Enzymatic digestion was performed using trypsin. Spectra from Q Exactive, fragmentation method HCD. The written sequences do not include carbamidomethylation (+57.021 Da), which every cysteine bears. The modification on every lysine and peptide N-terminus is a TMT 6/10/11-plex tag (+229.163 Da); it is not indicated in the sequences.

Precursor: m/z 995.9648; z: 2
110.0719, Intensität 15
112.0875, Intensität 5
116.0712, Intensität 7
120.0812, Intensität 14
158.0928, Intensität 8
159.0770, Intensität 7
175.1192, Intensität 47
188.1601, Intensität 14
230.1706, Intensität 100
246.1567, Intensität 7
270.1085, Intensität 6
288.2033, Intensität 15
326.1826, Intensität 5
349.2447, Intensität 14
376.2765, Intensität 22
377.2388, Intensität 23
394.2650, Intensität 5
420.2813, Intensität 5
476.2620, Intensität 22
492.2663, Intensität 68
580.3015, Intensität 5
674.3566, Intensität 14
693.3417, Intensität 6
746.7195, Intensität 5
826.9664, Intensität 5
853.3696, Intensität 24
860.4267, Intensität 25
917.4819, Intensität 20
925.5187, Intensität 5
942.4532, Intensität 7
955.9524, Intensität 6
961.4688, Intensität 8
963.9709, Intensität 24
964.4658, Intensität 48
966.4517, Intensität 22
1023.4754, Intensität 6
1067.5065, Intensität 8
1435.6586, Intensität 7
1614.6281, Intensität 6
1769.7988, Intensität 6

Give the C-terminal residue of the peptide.
Arginine (R)

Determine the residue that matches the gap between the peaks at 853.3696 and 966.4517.
Delta = 113.0821; match: leucine or isoleucine (L/I) (residue mass 113.0841).

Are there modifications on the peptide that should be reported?
Yes, this peptide carries oxidation on M13.

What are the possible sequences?
#1 FDSNCITPGTEFM(ox)AR - 0.98

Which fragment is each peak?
[(230.1706, "cleaved tag"), (492.2663, "b2"), (964.4658, "p-CH4SO^2 iso1"), (175.1192, "y1"), (860.4267, "y8-CH4SO"), (853.3696, "b5"), (963.9709, "p-CH4SO^2"), (377.2388, "b1"), (966.4517, "b6"), (476.2620, "y4-CH4SO"), (349.2447, "a1"), (120.0812, "immonium F"), (1067.5065, "b7"), (961.4688, "y9-CH4SO"), (158.0928, "y1-NH3"), (246.1567, "y2"), (1435.6586, "y13-CH4SO"), (693.3417, "b4"), (112.0875, "immonium R-NH3")]